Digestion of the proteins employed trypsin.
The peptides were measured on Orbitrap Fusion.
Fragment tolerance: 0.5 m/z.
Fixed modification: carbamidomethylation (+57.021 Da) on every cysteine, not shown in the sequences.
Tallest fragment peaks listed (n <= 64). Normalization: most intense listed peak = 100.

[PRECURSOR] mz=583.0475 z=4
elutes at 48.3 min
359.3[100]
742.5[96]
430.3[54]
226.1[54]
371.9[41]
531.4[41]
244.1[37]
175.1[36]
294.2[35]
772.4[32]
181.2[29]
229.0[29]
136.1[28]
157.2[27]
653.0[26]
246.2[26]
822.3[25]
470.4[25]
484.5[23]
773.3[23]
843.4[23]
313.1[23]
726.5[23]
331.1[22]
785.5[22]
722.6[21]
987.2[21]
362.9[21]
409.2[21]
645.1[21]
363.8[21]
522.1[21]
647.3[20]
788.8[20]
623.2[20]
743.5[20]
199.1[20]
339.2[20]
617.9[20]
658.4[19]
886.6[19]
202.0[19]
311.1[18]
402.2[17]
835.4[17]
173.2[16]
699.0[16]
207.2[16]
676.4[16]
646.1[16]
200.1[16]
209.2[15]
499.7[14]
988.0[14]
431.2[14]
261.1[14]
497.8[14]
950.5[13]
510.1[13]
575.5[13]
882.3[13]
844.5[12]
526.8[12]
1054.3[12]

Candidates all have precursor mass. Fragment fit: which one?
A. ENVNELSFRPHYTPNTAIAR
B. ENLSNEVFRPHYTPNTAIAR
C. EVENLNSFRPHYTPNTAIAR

B, namely ENLSNEVFRPHYTPNTAIAR.

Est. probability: 99%
Peak labels: imm. Y at 136.1; y1-H2O at 157.2; y1 at 175.1; b2-H2O at 226.1; b2 at 244.1; y2 at 246.2; b3-H2O at 339.2; y3 at 359.3; y7^2+ at 371.9; y4 at 430.3; y4 isotope at 431.2; y5 at 531.4; y12^2+ at 699.0; y7 at 742.5; y7 isotope at 743.5; y13^2+ at 772.4; b13-H2O^2+ at 785.5; y14^2+ at 822.3; y15^2+ at 886.6; b16^2+ at 950.5; y17^2+ at 987.2